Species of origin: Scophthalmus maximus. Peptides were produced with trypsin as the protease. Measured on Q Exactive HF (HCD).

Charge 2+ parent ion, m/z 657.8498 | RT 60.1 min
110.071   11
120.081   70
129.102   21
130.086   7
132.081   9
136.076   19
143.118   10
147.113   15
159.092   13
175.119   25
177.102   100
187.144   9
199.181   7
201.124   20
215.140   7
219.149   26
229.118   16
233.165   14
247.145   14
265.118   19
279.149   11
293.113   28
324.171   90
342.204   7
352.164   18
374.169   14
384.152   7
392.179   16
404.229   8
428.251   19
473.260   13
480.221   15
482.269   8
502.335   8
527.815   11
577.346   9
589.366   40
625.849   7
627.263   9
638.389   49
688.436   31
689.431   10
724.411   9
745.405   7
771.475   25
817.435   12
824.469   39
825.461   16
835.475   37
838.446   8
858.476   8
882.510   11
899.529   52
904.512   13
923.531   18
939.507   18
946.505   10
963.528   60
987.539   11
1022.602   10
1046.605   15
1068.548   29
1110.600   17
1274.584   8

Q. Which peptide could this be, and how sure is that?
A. VFETNFFGVVR (probable, 90%)

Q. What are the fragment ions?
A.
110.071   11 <none>
120.081   70 <imm(F)>
129.102   21 <none>
130.086   7 <none>
132.081   9 <none>
136.076   19 <none>
143.118   10 <none>
147.113   15 <none>
159.092   13 <none>
175.119   25 <y1>
177.102   100 <none>
187.144   9 <none>
199.181   7 <none>
201.124   20 <none>
215.140   7 <none>
219.149   26 <a2>
229.118   16 <none>
233.165   14 <none>
247.145   14 <b2>
265.118   19 <none>
279.149   11 <none>
293.113   28 <none>
324.171   90 <none>
342.204   7 <none>
352.164   18 <none>
374.169   14 <none>
384.152   7 <none>
392.179   16 <none>
404.229   8 <none>
428.251   19 <none>
473.260   13 <none>
480.221   15 <none>
482.269   8 <none>
502.335   8 <none>
527.815   11 <none>
577.346   9 <y5>
589.366   40 <none>
625.849   7 <none>
627.263   9 <none>
638.389   49 <none>
688.436   31 <none>
689.431   10 <none>
724.411   9 <y6>
745.405   7 <none>
771.475   25 <none>
817.435   12 <none>
824.469   39 <none>
825.461   16 <none>
835.475   37 <none>
838.446   8 <y7>
858.476   8 <none>
882.510   11 <none>
899.529   52 <none>
904.512   13 <none>
923.531   18 <none>
939.507   18 <y8>
946.505   10 <none>
963.528   60 <none>
987.539   11 <none>
1022.602   10 <none>
1046.605   15 <none>
1068.548   29 <y9>
1110.600   17 <none>
1274.584   8 <none>
Probably mixed in: EYVVWPLPSPK/2 at m/z 657.86, with y1 147.113, b2 293.113, b3 392.179, y4 428.251, y6 638.389, y7 824.469, y8 923.531, y9 1022.602